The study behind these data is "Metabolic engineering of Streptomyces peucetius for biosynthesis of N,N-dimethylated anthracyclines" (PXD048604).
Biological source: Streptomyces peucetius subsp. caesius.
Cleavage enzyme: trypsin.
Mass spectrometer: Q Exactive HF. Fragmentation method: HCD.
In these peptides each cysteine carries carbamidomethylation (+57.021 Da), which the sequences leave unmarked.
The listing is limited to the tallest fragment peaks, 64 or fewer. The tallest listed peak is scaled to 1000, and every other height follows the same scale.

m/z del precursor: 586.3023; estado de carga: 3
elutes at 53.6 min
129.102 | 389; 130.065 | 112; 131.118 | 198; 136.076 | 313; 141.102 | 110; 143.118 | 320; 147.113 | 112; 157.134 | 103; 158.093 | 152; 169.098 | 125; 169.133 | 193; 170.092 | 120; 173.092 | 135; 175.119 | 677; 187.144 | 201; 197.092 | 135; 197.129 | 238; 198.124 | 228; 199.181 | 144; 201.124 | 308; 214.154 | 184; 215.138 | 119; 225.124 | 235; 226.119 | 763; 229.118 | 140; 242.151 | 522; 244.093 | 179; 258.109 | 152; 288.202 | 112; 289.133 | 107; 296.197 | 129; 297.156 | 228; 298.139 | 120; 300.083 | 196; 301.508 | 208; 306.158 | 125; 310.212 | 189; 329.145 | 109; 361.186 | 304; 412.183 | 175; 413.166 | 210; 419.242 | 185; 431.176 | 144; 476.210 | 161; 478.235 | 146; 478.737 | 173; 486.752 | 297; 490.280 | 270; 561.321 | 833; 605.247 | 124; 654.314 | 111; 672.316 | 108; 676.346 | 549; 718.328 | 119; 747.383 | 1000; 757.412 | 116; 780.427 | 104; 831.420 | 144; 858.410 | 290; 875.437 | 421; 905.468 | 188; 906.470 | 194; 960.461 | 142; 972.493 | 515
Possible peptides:
1. LQLDDSLPQADAALMR (99%)
Modifications: none; Chemical formula: C74H125N21O26S; Calculated mass: 1755.8825 Da; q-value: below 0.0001; Measured neutral mass: 1755.885 Da; Order not fixed by the main ion series: L1-Q2, L3-S6
Peak annotations: y1-NH3 (158.093), y1 (175.119), int(PQ-CO) (198.124), int(SL) (201.124), a2 (214.154), b2-NH3 (225.124), int(PQ) (226.119), int(LD) (229.118), b2 (242.151), int(ADA) (258.109), y2-NH3 (289.133), int(PQA) (297.156), y2 (306.158), int(ADAA) (329.145), int(PQAD) (412.183), y3 (419.242), int(LDDS) (431.176), y9-NH3^2 (478.235), y9-NH3^2 M+1 (478.737), y9^2 (486.752), y4 (490.280), y5 (561.321), b6-H2O (654.314), b6 (672.316), y6 (676.346), y7 (747.383), y8-NH3 (858.410), y8 (875.437), y9 (972.493)